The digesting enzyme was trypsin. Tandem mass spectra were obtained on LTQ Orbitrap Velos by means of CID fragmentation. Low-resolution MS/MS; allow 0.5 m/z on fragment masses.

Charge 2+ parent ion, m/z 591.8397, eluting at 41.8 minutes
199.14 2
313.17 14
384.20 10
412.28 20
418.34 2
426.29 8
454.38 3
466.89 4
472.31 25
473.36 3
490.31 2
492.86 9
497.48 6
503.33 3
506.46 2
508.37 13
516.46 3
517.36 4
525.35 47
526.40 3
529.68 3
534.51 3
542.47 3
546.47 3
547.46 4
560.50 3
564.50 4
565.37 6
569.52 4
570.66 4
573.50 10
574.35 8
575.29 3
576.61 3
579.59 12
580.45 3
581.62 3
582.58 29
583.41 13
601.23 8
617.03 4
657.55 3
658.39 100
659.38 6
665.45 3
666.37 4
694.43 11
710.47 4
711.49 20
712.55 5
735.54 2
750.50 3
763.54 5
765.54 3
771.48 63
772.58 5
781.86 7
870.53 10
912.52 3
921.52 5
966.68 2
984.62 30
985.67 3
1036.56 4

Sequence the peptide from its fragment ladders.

The neutral mass of the precursor (m/z 591.8397, 2+) is 1181.665 Da.

The y ladder begins at 19.018 (water plus a proton) and is read from the C-terminus:
y? 472.31: +453.29 = an unresolved gap
y? 658.39: +186.08 = possibly W, or A + D, or E + G, or S + V (order not shown)
y? 771.48: +113.09 = L/I
y? 870.53: +99.05 = V
y? 984.62: +114.09 = N
Mass difference, last y ion to MH+: 198.05 = possibly P + T, or V + V (order not shown)

b series | from N-terminus | start H+ (1.007):
b2 199.14: +198.13 = possibly P + T, or V + V (order not shown)
b3 313.17: +114.03 = N
b4 412.28: +99.11 = V
b5 525.35: +113.07 = L/I
b? 711.49: +186.14 = possibly W, or A + D, or E + G, or S + V (order not shown)
b? 921.52: +210.03 = possibly L/I + P (order not shown)
b? 1036.56: +115.04 = D
Last b ion to MH+ minus water: 128.10 = K/Q

Together the steps give {198.13}NVL{186.14}{210.03}D(K/Q), with each open stretch written as its mass. Leu and Ile weigh the same, so both are written L.

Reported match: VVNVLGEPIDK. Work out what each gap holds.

The gap of 198.13 is VV, calculated 198.137.
The gap of 186.14 is GE, calculated 186.064.
The gap of 210.03 is PI, calculated 210.137.
Peptide mass: 1181.666 Da (calculated).

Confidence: 0.99
Assignments: 199.14: b2 | 313.17: b3 | 384.20: a4 | 412.28: b4 | 454.38: y4-H2O | 472.31: y4 | 473.36: y4 13C | 492.86: y9²⁺ | 508.37: b5-NH3 | 525.35: b5 | 526.40: b5 13C | 565.37: b6-NH3 | 658.39: y6 | 659.38: y6 13C | 694.43: b7-NH3 | 711.49: b7 | 712.55: b7 13C | 771.48: y7 | 772.58: y7 13C | 870.53: y8 | 921.52: b9 | 984.62: y9 | 985.67: y9 13C | 1036.56: b10